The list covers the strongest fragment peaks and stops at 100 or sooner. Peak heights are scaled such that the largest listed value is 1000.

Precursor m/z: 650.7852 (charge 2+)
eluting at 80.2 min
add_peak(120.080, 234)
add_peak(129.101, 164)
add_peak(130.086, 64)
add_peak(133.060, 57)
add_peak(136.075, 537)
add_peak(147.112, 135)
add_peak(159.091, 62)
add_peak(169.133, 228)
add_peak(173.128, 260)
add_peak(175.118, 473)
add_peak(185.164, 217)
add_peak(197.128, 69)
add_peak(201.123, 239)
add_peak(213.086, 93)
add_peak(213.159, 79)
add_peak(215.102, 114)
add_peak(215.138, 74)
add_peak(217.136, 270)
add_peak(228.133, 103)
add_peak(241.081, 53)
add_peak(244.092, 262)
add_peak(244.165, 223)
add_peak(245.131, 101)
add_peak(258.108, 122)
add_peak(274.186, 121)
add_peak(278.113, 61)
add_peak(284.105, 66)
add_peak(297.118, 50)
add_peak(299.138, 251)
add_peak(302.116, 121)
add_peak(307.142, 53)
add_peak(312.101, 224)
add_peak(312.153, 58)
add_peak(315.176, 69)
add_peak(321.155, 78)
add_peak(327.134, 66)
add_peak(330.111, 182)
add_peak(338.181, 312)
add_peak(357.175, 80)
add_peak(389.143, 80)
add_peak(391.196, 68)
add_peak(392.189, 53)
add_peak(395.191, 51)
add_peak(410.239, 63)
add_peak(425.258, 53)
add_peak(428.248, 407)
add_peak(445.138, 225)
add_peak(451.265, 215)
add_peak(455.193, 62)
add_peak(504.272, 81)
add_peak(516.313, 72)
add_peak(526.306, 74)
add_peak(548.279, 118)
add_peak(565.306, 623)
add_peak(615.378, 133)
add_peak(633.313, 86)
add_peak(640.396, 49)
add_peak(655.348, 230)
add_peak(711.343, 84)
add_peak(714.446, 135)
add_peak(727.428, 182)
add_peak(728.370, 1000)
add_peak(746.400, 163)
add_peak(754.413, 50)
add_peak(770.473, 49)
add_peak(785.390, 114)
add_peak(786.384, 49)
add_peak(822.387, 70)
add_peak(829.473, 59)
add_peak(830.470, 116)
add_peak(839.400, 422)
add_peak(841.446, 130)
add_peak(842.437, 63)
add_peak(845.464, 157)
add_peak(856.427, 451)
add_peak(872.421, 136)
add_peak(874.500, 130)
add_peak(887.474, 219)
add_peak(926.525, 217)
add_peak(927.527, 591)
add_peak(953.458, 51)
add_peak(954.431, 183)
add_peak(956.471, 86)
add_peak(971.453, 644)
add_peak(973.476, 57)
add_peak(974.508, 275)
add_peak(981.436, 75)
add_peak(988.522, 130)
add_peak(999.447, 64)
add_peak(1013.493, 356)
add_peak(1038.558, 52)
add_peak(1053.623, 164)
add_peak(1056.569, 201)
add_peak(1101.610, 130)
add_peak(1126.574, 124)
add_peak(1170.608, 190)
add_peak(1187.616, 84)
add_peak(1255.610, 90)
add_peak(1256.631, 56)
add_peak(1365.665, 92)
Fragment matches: y(1) +R = 175.118, y(2) +Y = 338.181, y(3) +L = 451.265, y(4) +N = 565.306, y(5) +Y = 728.370, y(6) +Q = 856.427, y(7) +D = 971.453, b(3) +C(pyrocam)SV = 330.111, b(4) +D = 445.138, y(2)-NH3 = 321.155, y(4)-NH3 = 548.279, y(5)-NH3 = 711.343, y(6)-NH3 = 839.400, y(7)-NH3 = 954.431, b(3)-H2O = 312.101, a(3) = 302.116, int(YNL) = 391.196, imm Y = 136.075
Top candidate: C(pyrocam)SVDQYNLYR
Confidence: 0.70
Also possible: nothing close

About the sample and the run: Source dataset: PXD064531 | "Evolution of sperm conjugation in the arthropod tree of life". Recorded for this sample: organism: Cuerna striata; material: spermatostyles (pooled from several males); extract: SDS-PAGE gel slice, in-gel tryptic digest; fraction: gel slice 2. The digest was prepared with trypsin. MS/MS acquired on Orbitrap Fusion Lumos.